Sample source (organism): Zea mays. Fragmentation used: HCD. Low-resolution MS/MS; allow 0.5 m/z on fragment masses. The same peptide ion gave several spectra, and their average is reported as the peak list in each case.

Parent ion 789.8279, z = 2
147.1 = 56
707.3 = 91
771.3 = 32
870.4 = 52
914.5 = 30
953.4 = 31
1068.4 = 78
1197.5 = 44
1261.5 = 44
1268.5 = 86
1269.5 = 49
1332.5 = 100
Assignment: M(+15.99)VAEDM(+15.99)YVM(+15.99)AADGK
ID confidence: 90%
Competing matches: none in contention
Modifications: oxidation on M1, oxidation on M6 and oxidation on M9
Explained intensity: 54%
From protein: Probable bifunctional methylthioribulose-1-phosphate dehydratase/enolase-phosphatase E1 (B4G0F3)
Taxon: Zea mays
Annotated peaks: {"y(1)": 147.1, "y(7)": 707.3, "y(8)": 870.4, "b(8)-H2O": 953.4, "y(11)": 1261.5, "y(12)": 1332.5}